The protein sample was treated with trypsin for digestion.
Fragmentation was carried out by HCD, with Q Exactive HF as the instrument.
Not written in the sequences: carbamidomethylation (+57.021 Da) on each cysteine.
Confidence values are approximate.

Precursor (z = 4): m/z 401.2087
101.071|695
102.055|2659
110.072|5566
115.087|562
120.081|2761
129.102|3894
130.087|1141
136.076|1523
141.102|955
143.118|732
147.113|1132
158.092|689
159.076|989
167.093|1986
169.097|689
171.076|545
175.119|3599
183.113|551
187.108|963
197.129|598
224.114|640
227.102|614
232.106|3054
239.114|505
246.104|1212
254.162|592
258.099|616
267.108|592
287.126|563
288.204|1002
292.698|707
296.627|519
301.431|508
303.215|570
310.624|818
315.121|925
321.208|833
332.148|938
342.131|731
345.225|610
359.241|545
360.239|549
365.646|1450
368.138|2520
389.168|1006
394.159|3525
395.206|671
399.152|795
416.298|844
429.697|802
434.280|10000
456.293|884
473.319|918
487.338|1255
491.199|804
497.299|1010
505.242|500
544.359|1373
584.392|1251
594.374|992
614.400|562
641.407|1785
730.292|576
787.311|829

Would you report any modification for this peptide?
No reportable modification.

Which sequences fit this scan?
HESHEDPRVVAAVR
Match confidence: very strong

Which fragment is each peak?
102.055  Imm-E
110.072  Imm-H
158.092  y(1)-NH3
175.119  y(1)
239.114  a(2)
246.104  b(4)^2+
267.108  b(2)
310.624  b(5)^2+
342.131  int EDP
345.225  y(3)
368.138  b(6)^2+
434.280  y(8)^2+
491.199  b(4)
594.374  int PRVVAA
614.400  y(6)

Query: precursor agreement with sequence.
Calculation gives m/z 401.2090, hence an error of -0.8 ppm.

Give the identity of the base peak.
Ion y(8)^2+ is the peak at m/z 434.280: the last 8 residues (PRVVAAVR), charge 2+.

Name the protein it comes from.
Nipsnap homolog 3B (NIPSNAP3A, A0A9L0T788), residues 191 to 204; it is shared, with other genes numbering 2.

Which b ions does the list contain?
b2, b4, b5 and b6.